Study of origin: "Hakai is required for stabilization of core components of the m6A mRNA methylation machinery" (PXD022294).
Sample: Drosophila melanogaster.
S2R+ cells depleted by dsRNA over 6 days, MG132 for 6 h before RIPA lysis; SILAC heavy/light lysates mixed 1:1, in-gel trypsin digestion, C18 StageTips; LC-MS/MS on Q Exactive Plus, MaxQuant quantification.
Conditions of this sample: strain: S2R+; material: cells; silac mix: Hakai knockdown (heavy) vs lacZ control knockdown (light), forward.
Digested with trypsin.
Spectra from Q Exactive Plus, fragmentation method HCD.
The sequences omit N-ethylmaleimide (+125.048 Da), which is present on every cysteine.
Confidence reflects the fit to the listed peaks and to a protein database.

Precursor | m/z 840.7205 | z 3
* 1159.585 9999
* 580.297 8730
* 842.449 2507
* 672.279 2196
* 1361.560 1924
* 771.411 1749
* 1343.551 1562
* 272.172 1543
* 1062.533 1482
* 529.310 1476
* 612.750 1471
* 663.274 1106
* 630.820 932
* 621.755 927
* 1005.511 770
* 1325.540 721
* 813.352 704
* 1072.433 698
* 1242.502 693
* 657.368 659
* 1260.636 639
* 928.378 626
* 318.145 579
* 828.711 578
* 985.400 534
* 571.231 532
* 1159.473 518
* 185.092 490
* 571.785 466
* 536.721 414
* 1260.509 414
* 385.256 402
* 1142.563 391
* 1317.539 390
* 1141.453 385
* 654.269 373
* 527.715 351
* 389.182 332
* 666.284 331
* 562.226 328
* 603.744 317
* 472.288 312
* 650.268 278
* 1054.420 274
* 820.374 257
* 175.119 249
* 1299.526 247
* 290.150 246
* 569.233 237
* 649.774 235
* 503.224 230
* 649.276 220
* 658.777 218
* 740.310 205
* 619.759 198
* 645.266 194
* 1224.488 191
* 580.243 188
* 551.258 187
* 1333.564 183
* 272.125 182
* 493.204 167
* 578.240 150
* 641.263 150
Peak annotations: {"175.12": "y1", "185.09": "b2", "272.17": "y2", "318.15": "PGY internal", "385.26": "y3", "389.18": "PGYA internal", "472.29": "y4", "493.20": "b10^2", "503.22": "PGYAN internal", "527.72": "b11-18^2", "529.31": "y5", "536.72": "b11^2", "551.26": "b6", "571.23": "b12-18^2", "571.79": "y11-17^2", "580.30": "y11^2", "621.76": "b13-18^2", "630.82": "y12^2", "657.37": "y6", "666.28": "b7", "672.28": "b14-18^2", "771.41": "y7", "813.35": "b8", "842.45": "y8", "928.38": "b9", "985.40": "b10", "1005.51": "y9", "1054.42": "b11-18", "1062.53": "y10", "1072.43": "b11", "1141.45": "b12-18", "1142.56": "y11-17", "1159.47": "b12", "1159.59": "y11", "1242.50": "b13-18", "1260.51": "b13", "1260.64": "y12", "1333.56": "a14", "1343.55": "b14-18", "1361.56": "b14"}
Ranking:
- SPTAGHDFN(+0.98)GSSTTPGYANQGSLPR: confident, 99%
Modified residues: deamidation on N9
Explained intensity: 85%
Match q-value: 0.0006
Observed mass: 2519.140 Da